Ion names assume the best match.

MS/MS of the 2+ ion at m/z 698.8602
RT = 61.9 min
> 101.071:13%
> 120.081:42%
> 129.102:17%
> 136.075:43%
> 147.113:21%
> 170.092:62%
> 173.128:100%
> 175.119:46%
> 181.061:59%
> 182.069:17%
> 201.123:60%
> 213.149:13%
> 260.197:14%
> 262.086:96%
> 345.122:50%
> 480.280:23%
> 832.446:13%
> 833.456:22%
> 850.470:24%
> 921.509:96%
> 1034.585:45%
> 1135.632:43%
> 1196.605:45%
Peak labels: 147.113 (y(1)); 260.197 (y(2)); 480.280 (y(4)); 850.470 (y(7)); 921.509 (y(8)); 1034.585 (y(9)); 1135.632 (y(10)); 262.086 (b(2)); 129.102 (y(1)-H2O); 832.446 (y(7)-H2O); 833.456 (y(7)-NH3); 345.122 (b(3)-H2O); 101.071 (imm Q); 136.075 (imm Y)
Interpretation: NM(ox)TIAEQLGYLK
Match confidence: 0.99
Lower-ranked matches: n/a
Formula: C61H101N15O20S | Precursor error: -0.7 ppm | Share of listed intensity explained: 54% | Cleavages seen: 7 of 11 | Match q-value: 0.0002 | Observed mass: 1395.706 Da | Order not shown by the fragments: N1-M2, E6-L8, G9-Y10

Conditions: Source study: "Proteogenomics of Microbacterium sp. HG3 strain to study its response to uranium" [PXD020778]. Taxon: Microbacterium sp. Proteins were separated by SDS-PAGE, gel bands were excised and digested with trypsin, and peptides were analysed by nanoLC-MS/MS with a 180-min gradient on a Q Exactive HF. Enzyme used for proteolysis: trypsin. Spectra were acquired on Q Exactive HF.